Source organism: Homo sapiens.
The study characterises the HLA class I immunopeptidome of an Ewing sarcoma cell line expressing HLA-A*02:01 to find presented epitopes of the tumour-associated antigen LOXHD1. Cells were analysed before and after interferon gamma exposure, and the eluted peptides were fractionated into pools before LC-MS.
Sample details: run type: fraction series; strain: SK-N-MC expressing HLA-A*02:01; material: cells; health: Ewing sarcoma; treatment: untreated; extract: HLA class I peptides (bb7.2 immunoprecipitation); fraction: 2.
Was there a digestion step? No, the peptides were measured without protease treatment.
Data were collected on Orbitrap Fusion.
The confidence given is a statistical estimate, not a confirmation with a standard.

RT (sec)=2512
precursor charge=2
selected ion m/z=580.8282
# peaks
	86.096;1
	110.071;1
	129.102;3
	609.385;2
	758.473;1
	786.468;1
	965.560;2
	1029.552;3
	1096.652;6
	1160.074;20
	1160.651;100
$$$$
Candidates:
#1 RLKQM(+15.99)LNEL - high
Modifications: oxidation on M5
Precursor mass error: +3.0 ppm
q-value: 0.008
Organism: Homo sapiens
Order taken from the database: R1-L6, N7-E8
Explained peaks:
L/I immonium 86.096
b(5)-CH4SO 609.385
a(6) 758.473
b(6) 786.468
b(8) 1029.552
p 1160.651